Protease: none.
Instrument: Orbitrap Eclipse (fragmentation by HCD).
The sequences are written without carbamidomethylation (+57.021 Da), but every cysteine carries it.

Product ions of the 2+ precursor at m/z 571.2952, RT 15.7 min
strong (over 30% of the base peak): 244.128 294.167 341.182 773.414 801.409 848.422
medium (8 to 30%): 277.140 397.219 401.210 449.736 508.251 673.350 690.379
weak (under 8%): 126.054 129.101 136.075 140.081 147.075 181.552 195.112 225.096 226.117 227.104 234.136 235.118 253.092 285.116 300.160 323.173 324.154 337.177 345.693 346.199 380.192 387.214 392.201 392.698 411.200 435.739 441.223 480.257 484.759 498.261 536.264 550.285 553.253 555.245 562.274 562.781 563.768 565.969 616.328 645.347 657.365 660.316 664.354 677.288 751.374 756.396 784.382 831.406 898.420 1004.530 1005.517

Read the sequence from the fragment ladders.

Neutral mass 1140.576 Da (precursor m/z 571.2952, 2+).

y ladder as read from the C-terminus, with water plus a proton (19.018) as the base:
y1 147.075: +128.057 = Q
y2 244.128: +97.053 = P
y3 341.182: +97.054 = P
y(n) 751.374: +410.192 = residues not identified by this step
y(n) 848.422: +97.048 = P
y(n) 1004.530: +156.108 = R
Between the last y ion and the whole peptide (MH+): 137.05 = H

The b series is read from the N-terminus and starts from a proton (1.007):
b2 294.167: +293.160 = a gap that fits H + R (order open)
b(n) 616.328: +322.161 = residues not identified by this step
b(n) 673.350: +57.022 = G
b(n) 801.409: +128.059 = Q
Remaining mass between the last b ion and MH+ - H2O: 322.16 = residues not identified by this step

The complement of y 751.374 lies 225.11 from b 616.328: a gap that fits P + Q (order open)

Combined: HRP{225.11}GQPPQ. These steps give only the mass of each gap.

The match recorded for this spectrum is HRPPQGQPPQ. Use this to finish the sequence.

The gap of 225.11 is PQ, calculated 225.111.
Whole peptide: calculated 1140.579 Da, measured 1140.576.

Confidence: 0.99
Peak annotations: y3 341.182; b7 801.409; b2 294.167; y2 244.128; a7 773.414; y8 848.422; b2-NH3 277.140; b7²⁺ 401.210; b8²⁺ 449.736; int PPQGQ 508.251; b6 673.350; y1 147.075; precursor-NH3²⁺ 562.781; y9 1004.530; y3-NH3 324.154; y8-NH3 831.406; b7-NH3 784.382; b9²⁺ 498.261; b5 616.328; int PP 195.112; int PPQG 380.192; y2-H2O 226.117; b7-NH3²⁺ 392.698; b6²⁺ 337.177; y2-NH3 227.104; b8-NH3²⁺ 441.223; int PQGQ 411.200; y7 751.374; b5-NH3²⁺ 300.160; b7-H2O²⁺ 392.201